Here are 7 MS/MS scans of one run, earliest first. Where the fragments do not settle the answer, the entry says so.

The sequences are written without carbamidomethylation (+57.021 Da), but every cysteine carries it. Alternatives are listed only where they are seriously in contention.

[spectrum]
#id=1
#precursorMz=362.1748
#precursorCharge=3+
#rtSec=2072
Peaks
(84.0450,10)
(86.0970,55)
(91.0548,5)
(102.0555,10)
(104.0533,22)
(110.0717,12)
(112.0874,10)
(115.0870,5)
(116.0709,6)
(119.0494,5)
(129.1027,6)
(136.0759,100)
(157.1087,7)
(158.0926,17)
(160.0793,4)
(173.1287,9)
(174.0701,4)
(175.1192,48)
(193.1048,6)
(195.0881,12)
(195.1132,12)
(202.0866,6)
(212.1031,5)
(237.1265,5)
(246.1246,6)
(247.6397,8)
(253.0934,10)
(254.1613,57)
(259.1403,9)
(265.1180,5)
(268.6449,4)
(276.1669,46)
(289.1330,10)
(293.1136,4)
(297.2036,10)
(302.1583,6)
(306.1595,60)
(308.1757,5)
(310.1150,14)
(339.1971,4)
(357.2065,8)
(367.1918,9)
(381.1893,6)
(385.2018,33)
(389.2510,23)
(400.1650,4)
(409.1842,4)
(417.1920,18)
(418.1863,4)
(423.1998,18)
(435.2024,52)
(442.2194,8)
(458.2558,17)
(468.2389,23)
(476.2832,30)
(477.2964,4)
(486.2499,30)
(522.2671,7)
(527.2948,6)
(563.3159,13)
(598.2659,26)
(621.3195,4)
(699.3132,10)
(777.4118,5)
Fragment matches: [(175.1192, "y1"), (306.1595, "y2"), (435.2024, "y3"), (598.2659, "y4"), (699.3132, "y5"), (254.1613, "b2"), (385.2018, "b3"), (193.1048, "b3^2"), (486.2499, "b4"), (157.1087, "y1-H2O"), (158.0926, "y1-NH3"), (289.1330, "y2-NH3"), (417.1920, "y3-H2O"), (367.1918, "b3-H2O"), (468.2389, "b4-H2O"), (357.2065, "a3"), (458.2558, "a4"), (265.1180, "TY internal"), (293.1136, "YE internal"), (84.0450, "imm(E-H2O)"), (102.0555, "imm(E)"), (104.0533, "imm(M)"), (112.0874, "imm(R-NH3)"), (136.0759, "imm(Y)")]
Suggested sequence: RPMTYEMR as its M+1 isotope
How sure: 99%
PTMs: none

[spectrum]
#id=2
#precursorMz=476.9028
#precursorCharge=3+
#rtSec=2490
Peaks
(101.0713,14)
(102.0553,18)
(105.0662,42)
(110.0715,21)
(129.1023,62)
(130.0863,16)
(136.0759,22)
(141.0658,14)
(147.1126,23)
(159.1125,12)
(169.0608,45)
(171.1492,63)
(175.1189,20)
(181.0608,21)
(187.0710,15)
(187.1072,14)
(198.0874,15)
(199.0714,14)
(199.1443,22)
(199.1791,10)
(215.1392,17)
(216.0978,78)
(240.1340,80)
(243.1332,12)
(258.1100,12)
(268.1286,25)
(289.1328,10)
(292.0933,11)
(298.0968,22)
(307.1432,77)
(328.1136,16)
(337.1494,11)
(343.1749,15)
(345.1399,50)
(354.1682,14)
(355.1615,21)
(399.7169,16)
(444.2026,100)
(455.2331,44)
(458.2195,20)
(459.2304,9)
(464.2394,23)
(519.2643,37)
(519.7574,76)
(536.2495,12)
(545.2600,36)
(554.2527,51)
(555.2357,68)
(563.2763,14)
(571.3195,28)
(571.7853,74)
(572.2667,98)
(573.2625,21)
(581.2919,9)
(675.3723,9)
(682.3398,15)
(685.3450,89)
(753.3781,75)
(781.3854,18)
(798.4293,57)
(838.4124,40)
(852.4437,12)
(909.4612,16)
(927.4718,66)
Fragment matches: [(147.1126, "y1"), (307.1432, "y2"), (444.2026, "y3"), (572.2667, "y4"), (685.3450, "y5"), (343.1749, "y5^2"), (798.4293, "y6"), (399.7169, "y6^2"), (927.4718, "y7"), (464.2394, "y7^2"), (571.7853, "y9^2"), (187.0710, "b2"), (129.1023, "y1-H2O"), (130.0863, "y1-NH3"), (289.1328, "y2-H2O"), (554.2527, "y4-H2O"), (555.2357, "y4-NH3"), (909.4612, "y7-H2O"), (455.2331, "y7-H2O^2"), (519.2643, "y8-H2O^2"), (519.7574, "y8-NH3^2"), (563.2763, "y9-NH3^2"), (169.0608, "b2-H2O"), (268.1286, "b3-H2O"), (355.1615, "b4-H2O"), (102.0553, "a1"), (159.1125, "VS-CO internal"), (187.1072, "VS internal"), (198.0874, "SQ-H2O internal"), (215.1392, "EL-CO internal"), (216.0978, "SQ internal"), (243.1332, "EL internal"), (258.1100, "QE internal"), (298.0968, "HC internal"), (345.1399, "SQE internal"), (101.0713, "imm(Q)"), (110.0715, "imm(H)")]
Suggested sequence: EGVSQELIQHCK as its M+1 isotope
How sure: 99%
PTMs: only the fixed ones

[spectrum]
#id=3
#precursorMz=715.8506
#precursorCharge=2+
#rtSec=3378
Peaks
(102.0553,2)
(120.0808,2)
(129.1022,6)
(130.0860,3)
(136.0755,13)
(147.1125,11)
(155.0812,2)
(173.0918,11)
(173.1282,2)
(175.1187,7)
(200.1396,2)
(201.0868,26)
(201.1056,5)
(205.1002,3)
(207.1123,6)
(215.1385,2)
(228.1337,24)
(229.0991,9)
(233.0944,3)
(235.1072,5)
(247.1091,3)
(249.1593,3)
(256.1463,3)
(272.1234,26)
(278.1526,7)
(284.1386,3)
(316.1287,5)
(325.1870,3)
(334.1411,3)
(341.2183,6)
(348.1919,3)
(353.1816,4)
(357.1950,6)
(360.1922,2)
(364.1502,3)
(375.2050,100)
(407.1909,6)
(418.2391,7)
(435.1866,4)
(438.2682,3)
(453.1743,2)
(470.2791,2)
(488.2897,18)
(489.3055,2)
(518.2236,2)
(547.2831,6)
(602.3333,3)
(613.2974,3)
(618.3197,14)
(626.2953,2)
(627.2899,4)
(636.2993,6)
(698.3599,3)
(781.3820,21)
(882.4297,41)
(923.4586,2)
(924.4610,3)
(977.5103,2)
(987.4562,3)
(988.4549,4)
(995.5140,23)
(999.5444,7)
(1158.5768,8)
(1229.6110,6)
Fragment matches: [(175.1187, "y1"), (418.2391, "y4"), (547.2831, "y5"), (618.3197, "y6"), (781.3820, "y7"), (882.4297, "y8"), (995.5140, "y9"), (1158.5768, "y10"), (1229.6110, "y11"), (201.0868, "b2"), (272.1234, "b3"), (435.1866, "b4"), (977.5103, "y9-H2O"), (173.0918, "a2"), (407.1909, "a4"), (207.1123, "AY-CO internal"), (215.1385, "LT internal"), (235.1072, "AY internal"), (348.1919, "AYL internal"), (364.1502, "EAY internal"), (102.0553, "imm(E)"), (136.0755, "imm(Y)")]
Suggested sequence: AEAYLTYAEATAR as its M+1 isotope
How sure: 99%
PTMs: none

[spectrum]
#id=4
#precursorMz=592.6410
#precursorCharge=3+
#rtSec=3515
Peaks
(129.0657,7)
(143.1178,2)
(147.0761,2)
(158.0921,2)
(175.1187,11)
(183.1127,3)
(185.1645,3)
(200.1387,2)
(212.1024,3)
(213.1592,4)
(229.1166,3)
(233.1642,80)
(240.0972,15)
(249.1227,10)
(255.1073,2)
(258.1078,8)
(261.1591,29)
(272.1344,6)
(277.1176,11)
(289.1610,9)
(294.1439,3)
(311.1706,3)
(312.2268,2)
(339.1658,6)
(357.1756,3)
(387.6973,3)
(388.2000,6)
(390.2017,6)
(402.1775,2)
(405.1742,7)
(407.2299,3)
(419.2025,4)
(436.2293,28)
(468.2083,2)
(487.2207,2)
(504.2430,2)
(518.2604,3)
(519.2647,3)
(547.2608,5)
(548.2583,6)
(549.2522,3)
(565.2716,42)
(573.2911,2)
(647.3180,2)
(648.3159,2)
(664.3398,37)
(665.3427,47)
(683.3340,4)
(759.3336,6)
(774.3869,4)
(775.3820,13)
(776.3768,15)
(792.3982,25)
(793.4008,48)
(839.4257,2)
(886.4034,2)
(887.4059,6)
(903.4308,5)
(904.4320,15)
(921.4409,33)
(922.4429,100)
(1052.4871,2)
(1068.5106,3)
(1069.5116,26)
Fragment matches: [(683.3340, "y6"), (839.4257, "y8"), (793.4008, "y15-H2O^2"), (143.1178, "a2")]
Suggested sequence: AVSSYLVSQGVSSSQFK as its M+2 isotope
How sure: 35%
Lower-ranked matches: another sequence or form (65%)

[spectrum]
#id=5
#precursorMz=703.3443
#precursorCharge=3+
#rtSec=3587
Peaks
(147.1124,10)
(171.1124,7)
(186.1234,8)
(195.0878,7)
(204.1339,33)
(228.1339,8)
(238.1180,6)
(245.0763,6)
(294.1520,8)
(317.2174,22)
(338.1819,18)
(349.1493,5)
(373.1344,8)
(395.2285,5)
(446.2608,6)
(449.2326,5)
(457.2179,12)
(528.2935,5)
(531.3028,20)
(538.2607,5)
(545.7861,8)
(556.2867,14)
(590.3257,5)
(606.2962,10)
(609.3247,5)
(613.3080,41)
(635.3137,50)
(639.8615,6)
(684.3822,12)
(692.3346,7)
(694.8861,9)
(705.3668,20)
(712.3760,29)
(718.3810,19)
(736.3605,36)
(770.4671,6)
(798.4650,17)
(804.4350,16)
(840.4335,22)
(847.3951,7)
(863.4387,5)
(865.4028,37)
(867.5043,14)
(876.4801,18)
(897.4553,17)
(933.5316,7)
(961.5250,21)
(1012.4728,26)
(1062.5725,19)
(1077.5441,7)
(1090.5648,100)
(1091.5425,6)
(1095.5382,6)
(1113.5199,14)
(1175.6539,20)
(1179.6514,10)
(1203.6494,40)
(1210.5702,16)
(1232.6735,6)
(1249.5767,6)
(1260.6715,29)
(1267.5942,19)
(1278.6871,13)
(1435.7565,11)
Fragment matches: [(338.1819, "y2"), (538.2607, "y4"), (635.3137, "y5"), (736.3605, "y6"), (865.4028, "y7"), (1012.4728, "y8"), (1113.5199, "y9"), (1210.5702, "y10"), (1267.5942, "y11"), (195.0878, "b2"), (294.1520, "b3"), (457.2179, "b4"), (556.2867, "b5"), (613.3080, "b6"), (712.3760, "b7"), (840.4335, "b8"), (897.4553, "b9"), (449.2326, "b9^2"), (847.3951, "y7-H2O"), (1249.5767, "y11-H2O"), (1077.5441, "b11-H2O"), (528.2935, "a5"), (684.3822, "a7")]
Suggested sequence: HGVYVGVQGPTFETPAEYR as its M+1 isotope
How sure: 99%
PTMs: none

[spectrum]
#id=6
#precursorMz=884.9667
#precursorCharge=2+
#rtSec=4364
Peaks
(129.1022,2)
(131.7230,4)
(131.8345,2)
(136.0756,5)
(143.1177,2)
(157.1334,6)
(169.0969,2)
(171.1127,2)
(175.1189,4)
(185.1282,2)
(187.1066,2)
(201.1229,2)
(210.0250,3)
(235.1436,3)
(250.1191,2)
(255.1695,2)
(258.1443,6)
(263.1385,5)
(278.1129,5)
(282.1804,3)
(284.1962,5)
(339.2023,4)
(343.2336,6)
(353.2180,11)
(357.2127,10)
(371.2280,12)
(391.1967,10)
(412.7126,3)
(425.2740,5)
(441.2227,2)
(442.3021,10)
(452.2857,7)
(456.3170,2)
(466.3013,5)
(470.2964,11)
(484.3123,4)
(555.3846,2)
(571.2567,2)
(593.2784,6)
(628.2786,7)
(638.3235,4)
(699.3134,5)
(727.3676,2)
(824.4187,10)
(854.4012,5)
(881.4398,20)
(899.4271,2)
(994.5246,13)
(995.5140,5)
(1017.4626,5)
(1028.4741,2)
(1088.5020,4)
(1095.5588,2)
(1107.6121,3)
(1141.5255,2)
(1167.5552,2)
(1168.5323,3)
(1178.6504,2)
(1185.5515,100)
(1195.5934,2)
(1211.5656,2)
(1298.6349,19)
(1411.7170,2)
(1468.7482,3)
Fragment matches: [(175.1189, "y1"), (638.3235, "y5"), (854.4012, "y7"), (1017.4626, "y8"), (1088.5020, "y9"), (1185.5515, "y10"), (593.2784, "y10^2"), (1298.6349, "y11"), (1411.7170, "y12"), (1468.7482, "y13"), (187.1066, "b2"), (357.2127, "b4"), (470.2964, "b5"), (1168.5323, "y10-NH3"), (169.0969, "b2-H2O"), (282.1804, "b3-H2O"), (339.2023, "b4-H2O"), (452.2857, "b5-H2O"), (442.3021, "a5"), (143.1177, "LG-CO internal"), (171.1127, "LG internal"), (201.1229, "SL internal"), (258.1443, "SLG internal"), (284.1962, "LGI internal"), (371.2280, "SLGI internal"), (136.0756, "imm(Y)")]
Suggested sequence: VSLGIIPAYSENTTFR as its M+1 isotope
How sure: 99%
PTMs: none

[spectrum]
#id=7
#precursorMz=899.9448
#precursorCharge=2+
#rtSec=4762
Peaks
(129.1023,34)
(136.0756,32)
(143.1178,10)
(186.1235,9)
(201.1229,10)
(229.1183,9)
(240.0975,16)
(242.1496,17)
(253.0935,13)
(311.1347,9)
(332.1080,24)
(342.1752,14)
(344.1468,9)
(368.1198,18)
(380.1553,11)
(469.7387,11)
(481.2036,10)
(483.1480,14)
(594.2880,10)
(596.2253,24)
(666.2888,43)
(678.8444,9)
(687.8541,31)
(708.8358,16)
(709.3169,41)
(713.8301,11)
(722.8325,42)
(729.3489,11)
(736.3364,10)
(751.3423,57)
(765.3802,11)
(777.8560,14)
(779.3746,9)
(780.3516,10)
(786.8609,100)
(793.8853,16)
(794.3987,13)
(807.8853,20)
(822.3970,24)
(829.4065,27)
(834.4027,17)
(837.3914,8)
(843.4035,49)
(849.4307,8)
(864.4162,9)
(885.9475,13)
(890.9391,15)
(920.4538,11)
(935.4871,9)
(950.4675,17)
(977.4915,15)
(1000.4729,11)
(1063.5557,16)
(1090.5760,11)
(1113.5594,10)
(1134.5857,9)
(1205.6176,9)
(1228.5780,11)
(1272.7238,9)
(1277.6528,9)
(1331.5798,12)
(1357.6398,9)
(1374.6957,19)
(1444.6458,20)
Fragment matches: [(864.4162, "y8"), (977.4915, "y9"), (1090.5760, "y10"), (1205.6176, "y11"), (729.3489, "y13^2"), (786.8609, "y14^2"), (843.4035, "y15^2"), (594.2880, "b5"), (709.3169, "b6"), (822.3970, "b7"), (935.4871, "b8"), (1063.5557, "b10"), (1374.6957, "b13"), (687.8541, "b13^2"), (129.1023, "y1-H2O"), (777.8560, "y14-H2O^2"), (834.4027, "y15-H2O^2"), (678.8444, "b13-H2O^2"), (890.9391, "p-H2O^2"), (242.1496, "IAG internal"), (344.1468, "DDL internal"), (368.1198, "DHD internal"), (481.2036, "LDHD internal"), (483.1480, "DHDD internal"), (136.0756, "imm(Y)")]
Suggested sequence: LLDHDDLIAGLS(-h2o)EDYK
How sure: 35%
Lower-ranked matches: LLDHDDLIAGLSE(-h2o)DYK (30%); LLDHDDLIAGLSED(-h2o)YK (20%)
The fragments leave the site open.

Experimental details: Organism(s): Segatella baroniae B14. Sample details: strain: B14; material: cells; medium: M2-B. Proteolysis was carried out with trypsin. Data were collected with HCD fragmentation on Q Exactive HF.